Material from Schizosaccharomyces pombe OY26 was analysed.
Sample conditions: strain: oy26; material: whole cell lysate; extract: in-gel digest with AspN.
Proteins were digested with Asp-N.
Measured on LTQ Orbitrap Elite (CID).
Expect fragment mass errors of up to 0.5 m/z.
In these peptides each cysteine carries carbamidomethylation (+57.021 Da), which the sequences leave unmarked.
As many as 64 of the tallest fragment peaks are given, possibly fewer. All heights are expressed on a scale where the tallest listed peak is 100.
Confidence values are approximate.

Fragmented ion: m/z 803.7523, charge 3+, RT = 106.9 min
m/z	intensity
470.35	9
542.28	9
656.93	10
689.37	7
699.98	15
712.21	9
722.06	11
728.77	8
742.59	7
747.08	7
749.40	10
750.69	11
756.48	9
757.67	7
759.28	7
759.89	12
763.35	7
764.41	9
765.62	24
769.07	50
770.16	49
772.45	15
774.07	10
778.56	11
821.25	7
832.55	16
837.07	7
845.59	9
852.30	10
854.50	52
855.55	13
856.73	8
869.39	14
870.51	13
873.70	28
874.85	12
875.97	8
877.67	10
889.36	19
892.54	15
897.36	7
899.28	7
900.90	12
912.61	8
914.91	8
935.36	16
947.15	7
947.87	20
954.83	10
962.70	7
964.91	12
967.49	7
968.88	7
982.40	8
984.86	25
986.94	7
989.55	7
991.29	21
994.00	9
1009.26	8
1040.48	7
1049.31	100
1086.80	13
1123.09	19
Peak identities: 854.50 [y7], 967.49 [y8], 765.62 [y20+++], 722.06 [b13++], 778.56 [b14++], 877.67 [b16++], 935.36 [b17++], 984.86 [b18++], 1049.31 [b19++], 470.35 [b4 or b8++], 855.55 [y7 isotope]
Proposed peptides:
1. DRVVKNVQAPATYIPTDVEFF (confidence 90%)
Modified residues: none
Monoisotopic mass: 2408.2376 Da
Precursor mass error: -1.1 ppm
Matched intensity: 30%
Backbone bonds with an ion: 7 of 20
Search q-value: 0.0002
Protein's organism: Schizosaccharomyces pombe